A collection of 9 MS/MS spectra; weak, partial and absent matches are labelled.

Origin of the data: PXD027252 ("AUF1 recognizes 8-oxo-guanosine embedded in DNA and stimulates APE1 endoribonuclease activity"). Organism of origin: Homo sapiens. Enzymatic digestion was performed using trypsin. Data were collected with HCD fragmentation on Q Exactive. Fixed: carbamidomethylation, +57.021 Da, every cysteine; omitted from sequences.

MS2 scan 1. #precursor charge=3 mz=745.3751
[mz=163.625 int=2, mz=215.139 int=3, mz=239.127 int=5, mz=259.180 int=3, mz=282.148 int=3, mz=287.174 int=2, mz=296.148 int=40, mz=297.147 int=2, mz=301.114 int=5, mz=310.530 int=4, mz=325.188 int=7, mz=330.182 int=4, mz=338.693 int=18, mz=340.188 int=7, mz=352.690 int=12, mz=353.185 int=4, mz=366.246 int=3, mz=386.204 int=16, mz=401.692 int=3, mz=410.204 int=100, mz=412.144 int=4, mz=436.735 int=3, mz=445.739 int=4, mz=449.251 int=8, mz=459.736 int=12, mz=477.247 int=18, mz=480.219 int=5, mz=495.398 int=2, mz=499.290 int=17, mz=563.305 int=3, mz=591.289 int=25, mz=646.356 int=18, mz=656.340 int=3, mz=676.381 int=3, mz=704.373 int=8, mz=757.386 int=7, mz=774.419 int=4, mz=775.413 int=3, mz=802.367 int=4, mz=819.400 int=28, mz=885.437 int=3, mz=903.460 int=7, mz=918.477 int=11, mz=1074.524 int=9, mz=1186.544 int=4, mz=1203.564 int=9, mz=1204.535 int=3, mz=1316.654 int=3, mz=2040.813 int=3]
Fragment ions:
y4: 591.289
y4++: 296.148
y5 +L: 704.373
y5++: 352.690
y6 +D: 819.400
y6++: 410.204
y11: 1316.654
b8++: 459.736
y6-NH3: 802.367
y6-NH3++: 401.692
Peptide: MGQKERSTADTLPDLEEWK (0.60)

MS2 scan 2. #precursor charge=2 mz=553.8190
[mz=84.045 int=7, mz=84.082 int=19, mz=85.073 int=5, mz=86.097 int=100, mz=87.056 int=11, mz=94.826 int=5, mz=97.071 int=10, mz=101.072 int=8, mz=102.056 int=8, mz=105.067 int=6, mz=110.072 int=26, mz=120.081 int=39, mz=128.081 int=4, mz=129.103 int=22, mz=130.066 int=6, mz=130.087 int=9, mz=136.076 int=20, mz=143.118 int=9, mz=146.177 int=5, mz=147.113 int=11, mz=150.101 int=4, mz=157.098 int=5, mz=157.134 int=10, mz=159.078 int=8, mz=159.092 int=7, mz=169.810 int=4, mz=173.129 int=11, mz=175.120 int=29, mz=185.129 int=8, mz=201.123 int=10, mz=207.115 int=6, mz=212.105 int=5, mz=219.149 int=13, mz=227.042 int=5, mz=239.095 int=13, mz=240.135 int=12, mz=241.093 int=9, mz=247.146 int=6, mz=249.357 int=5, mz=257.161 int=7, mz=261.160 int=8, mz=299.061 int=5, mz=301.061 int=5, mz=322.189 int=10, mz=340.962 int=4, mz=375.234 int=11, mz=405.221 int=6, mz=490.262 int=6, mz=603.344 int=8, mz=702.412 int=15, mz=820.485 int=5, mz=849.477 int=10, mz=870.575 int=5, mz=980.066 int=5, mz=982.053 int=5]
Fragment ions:
y1 +R: 175.120
y3 +TV: 375.234
y4 +D: 490.262
y5 +L: 603.344
y6 +V: 702.412
y7 +F: 849.477
b2 +AS: 159.078
b4 +VF: 405.221
y2-NH3: 257.161
b3-H2O: 240.135
TV-CO internal: 173.129
TV internal: 201.123
VF-CO internal: 219.149
VF internal: 247.146
L/I immonium: 86.097
F immonium: 120.081
Peptide: ASVFVLDTVR (0.99)
Mods: none
Precursor error: +9.3 ppm
Protein match: DNA polymerase epsilon catalytic subunit A (POLE, Q07864)
Order taken from the database: A1-S2, T8-V9

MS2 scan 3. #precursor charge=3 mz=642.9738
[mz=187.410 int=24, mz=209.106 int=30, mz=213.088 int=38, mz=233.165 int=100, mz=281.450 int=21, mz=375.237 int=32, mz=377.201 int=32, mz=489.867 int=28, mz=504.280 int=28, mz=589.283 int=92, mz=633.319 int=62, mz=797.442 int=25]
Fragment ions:
b4: 504.280
b5 +E: 633.319
Peptide: YNILEDVAVCMDLDTR (0.60)

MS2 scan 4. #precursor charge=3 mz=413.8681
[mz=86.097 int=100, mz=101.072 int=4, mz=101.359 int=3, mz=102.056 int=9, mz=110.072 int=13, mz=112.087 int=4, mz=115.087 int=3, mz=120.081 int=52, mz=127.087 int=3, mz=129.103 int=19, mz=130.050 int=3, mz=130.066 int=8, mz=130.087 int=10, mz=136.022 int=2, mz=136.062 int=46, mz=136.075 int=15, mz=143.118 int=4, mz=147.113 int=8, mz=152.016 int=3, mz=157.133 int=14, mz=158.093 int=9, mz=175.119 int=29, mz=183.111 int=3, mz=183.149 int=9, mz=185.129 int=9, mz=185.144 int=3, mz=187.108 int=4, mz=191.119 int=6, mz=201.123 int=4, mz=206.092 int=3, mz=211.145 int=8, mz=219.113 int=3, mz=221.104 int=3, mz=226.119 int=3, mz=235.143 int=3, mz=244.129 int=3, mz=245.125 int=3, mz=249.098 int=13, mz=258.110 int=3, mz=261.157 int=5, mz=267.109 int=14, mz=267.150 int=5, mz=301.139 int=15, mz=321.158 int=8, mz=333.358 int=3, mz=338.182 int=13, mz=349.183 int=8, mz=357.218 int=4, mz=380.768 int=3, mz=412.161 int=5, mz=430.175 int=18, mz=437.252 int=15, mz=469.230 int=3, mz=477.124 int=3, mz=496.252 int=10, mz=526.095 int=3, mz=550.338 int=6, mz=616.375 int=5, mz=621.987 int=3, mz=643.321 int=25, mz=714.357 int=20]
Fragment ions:
y1 +R: 175.119
y2 +Y: 338.182
y3 +V: 437.252
y4 +L: 550.338
b2 +EH: 267.109
b3 +Y: 430.175
y1-NH3: 158.093
y2-NH3: 321.158
b2-H2O: 249.098
b3-H2O: 412.161
a1: 102.056
L/I immonium: 86.097
H immonium: 110.072
R-NH3 immonium: 112.087
Y immonium: 136.075
Peptide: EHYMELVYR (0.99)
Mods: none
Precursor error: +5.7 ppm
Protein match: DNA-directed RNA polymerase I subunit RPA1 (POLR1A, O95602)
Order taken from the database: E1-H2, M4-E5

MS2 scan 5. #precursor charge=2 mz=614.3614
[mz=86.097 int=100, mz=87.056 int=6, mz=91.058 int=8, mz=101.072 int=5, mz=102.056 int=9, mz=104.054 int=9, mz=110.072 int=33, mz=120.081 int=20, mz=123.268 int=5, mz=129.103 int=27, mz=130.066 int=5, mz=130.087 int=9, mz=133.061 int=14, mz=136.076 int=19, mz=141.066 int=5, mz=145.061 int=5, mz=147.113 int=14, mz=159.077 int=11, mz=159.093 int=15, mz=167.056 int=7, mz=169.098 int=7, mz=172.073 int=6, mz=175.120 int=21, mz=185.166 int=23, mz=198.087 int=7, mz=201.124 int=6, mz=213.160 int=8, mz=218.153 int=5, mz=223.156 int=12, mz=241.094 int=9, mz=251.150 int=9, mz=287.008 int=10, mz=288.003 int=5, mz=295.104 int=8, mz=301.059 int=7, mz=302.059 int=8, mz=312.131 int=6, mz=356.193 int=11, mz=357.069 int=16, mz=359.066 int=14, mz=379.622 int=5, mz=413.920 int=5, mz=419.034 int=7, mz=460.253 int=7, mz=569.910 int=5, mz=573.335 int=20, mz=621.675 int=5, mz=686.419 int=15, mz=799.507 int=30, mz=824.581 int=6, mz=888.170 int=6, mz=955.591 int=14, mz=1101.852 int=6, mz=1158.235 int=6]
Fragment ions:
y1 +R: 175.120
y4 +SPT: 460.253
y5 +L: 573.335
y6 +I: 686.419
y7 +L: 799.507
y9 +GV: 955.591
b2 +NG: 172.073
y3-NH3: 356.193
b4-H2O: 312.131
a1: 87.056
L/I immonium: 86.097
Peptide: NGTGVLILSPTR (0.99)
Mods: none
Precursor error: +8.1 ppm
Protein match: ATP-dependent RNA helicase DDX18 (DDX18, Q9NVP1)
Order taken from the database: N1-G2, G4-V5, S9-T11

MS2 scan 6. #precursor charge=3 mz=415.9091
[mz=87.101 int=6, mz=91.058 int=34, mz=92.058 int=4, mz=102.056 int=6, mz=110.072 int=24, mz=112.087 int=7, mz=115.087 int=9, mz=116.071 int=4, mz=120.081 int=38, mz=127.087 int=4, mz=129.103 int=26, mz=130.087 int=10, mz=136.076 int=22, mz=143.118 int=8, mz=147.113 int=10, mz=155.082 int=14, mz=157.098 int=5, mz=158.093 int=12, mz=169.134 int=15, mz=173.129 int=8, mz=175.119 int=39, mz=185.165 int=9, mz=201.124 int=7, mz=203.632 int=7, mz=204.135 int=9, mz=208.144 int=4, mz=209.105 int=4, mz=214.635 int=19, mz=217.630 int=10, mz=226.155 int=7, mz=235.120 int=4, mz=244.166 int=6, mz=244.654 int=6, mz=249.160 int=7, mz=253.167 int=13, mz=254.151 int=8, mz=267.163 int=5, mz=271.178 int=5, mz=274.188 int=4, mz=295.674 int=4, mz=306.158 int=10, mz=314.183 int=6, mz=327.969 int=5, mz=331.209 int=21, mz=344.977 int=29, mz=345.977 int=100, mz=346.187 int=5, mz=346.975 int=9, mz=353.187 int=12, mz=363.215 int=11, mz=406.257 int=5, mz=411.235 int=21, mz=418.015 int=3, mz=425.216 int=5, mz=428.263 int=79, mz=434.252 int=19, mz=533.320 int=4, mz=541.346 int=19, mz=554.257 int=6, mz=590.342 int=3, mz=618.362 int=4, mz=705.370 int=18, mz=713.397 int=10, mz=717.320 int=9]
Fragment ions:
y1 +R: 175.119
y2 +V: 274.188
y4 +MK: 533.320
y4++: 267.163
y5 +G: 590.342
y5++: 295.674
b7: 713.397
y1-NH3: 158.093
b4-NH3++: 235.120
R-NH3 immonium: 112.087
Peptide: TRIDVAGMKVR (0.90)
Mods: none
Precursor error: +2.5 ppm
Protein match: FYVE, RhoGEF and PH domain-containing protein 2 (FGD2, Q7Z6J4)
Order taken from the database: T1-A6, M8-K9

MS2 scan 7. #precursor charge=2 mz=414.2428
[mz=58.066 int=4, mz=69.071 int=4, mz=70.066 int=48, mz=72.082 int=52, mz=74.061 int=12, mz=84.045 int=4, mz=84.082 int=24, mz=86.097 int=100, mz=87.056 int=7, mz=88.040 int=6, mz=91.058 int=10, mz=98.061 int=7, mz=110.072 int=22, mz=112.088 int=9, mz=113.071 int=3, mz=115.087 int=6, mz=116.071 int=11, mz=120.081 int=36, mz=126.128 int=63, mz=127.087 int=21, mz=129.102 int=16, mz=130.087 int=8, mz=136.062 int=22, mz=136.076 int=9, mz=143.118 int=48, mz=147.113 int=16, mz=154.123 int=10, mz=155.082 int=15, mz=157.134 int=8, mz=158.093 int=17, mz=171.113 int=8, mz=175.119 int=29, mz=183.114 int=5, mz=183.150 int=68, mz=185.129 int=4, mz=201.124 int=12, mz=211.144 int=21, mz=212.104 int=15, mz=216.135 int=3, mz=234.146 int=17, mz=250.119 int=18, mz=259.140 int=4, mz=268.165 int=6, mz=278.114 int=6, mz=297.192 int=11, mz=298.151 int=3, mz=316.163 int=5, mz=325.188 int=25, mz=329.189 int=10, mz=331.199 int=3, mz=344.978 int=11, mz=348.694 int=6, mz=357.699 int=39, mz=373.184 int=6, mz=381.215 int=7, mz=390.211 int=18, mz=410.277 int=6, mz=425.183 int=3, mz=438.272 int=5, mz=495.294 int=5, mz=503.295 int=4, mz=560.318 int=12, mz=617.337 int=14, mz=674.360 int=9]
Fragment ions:
y1 +R: 175.119
y3 +QS: 390.211
y4 +L: 503.295
y6++ +GP: 329.189
y7++ +G: 357.699
b2 +LG: 171.113
b4 +GP: 325.188
b5 +L: 438.272
y1-NH3: 158.093
y3-NH3: 373.184
y7-H2O++: 348.694
a2: 143.118
a4: 297.192
a5: 410.277
GGP internal: 212.104
GPL internal: 268.165
P immonium: 70.066
Q-NH3 immonium: 84.045
L/I immonium: 86.097
R-NH3 immonium: 112.088
Peptide: LGGPLQSR (0.35); else LGPGLQSR (0.25)
Two adjacent residues could be the other way round.

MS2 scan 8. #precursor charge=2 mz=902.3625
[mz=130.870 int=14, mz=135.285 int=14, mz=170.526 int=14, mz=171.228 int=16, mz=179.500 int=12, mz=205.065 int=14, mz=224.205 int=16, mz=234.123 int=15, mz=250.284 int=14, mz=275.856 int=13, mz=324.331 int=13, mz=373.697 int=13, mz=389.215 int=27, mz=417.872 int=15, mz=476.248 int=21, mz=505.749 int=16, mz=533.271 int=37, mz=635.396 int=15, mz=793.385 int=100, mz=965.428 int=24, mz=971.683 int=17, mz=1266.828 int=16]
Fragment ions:
y4: 389.215
y5 +S: 476.248
y6 +G: 533.271
y8 +PY: 793.385
y10 +GD: 965.428
b2 +M[Oxidation]G: 205.065
Peptide: M[Oxidation]GGGGAM[Oxidation]NMGDPYGSGGQK (0.50); else M[Oxidation]GGGGAMNM[Oxidation]GDPYGSGGQK (0.30); else MGGGGAM[Oxidation]NM[Oxidation]GDPYGSGGQK (0.10)
The peaks do not settle the modification site.
Protein match: Splicing factor, proline- and glutamine-rich (SFPQ, P23246)

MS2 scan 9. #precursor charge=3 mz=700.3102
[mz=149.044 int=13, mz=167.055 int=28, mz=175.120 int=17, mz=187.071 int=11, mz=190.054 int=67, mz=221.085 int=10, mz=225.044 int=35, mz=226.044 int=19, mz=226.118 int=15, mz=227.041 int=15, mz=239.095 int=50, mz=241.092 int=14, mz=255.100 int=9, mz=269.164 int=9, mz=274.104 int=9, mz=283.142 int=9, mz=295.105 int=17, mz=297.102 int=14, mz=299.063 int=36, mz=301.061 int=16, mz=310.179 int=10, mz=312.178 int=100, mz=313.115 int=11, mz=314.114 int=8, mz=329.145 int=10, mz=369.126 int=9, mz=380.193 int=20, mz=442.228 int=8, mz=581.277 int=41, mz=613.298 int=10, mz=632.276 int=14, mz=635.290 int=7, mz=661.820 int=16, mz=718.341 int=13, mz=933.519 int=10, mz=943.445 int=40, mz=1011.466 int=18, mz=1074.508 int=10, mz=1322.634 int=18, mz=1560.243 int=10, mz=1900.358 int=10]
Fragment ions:
y1 +R: 175.120
y2 +H: 312.178
y5 +PGD: 581.277
y6 +H: 718.341
y8 +PQ: 943.445
y11++ +GPQ: 613.298
y12 +P: 1322.634
y12++: 661.820
b1 +[Acetyl]-M[Oxidation]: 190.054
b2-CH4SO: 255.100
EGS internal: 274.104
QPG internal: 283.142
QPGP internal: 380.193
PQHPGD internal: 632.276
Peptide: [Acetyl]-M[Oxidation]EGSGEQPGPQPQHPGDHR (0.90)
Mods: acetylation on the N-terminus and oxidation on M1
Precursor error: +7.9 ppm
Protein match: tRNA (adenine(58)-N(1))-methyltransferase non-catalytic subunit TRM6 (TRMT6, Q9UJA5)
Order taken from the database: E2-Q7, G9-Q11, P12-Q13, P15-D17